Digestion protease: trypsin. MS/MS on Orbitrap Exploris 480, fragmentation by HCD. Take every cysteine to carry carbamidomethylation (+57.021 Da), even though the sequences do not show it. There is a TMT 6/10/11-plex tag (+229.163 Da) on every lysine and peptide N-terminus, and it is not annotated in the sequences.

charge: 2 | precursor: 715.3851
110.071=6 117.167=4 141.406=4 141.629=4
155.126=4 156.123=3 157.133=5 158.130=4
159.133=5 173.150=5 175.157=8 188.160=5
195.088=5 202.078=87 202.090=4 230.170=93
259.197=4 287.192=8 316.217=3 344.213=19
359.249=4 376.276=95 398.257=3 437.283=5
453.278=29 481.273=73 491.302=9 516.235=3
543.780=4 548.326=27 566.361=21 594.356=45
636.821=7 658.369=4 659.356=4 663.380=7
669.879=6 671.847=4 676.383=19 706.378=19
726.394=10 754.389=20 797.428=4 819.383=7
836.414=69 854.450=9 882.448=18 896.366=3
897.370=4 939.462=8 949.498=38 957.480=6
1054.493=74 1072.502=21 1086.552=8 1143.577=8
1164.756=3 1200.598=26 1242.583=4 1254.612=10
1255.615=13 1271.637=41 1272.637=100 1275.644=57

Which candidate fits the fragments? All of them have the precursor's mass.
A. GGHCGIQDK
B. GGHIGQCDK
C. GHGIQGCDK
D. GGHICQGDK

D = GGHICQGDK.

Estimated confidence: high
Annotation: 376.28 = y1, 230.17 = whole tag, 1054.49 = b8, 481.27 = b3, 836.41 = y5, 594.36 = b4, 949.50 = y6, 453.28 = a3, 548.33 = y3, 566.36 = a4, 754.39 = b5, 706.38 = precursor-H2O++, 344.21 = b2, 676.38 = y4, 882.45 = b6, 726.39 = a5, 854.45 = a6, 491.30 = y2, 287.19 = b1, 939.46 = b7, 1143.58 = y8, 1086.55 = y7, 819.38 = y5-NH3, 110.07 = imm H, 195.09 = internal-GH, 359.25 = y1-NH3, 259.20 = a1, 659.36 = y4-NH3, 543.78 = y7++, 658.37 = y4-H2O, 316.22 = a2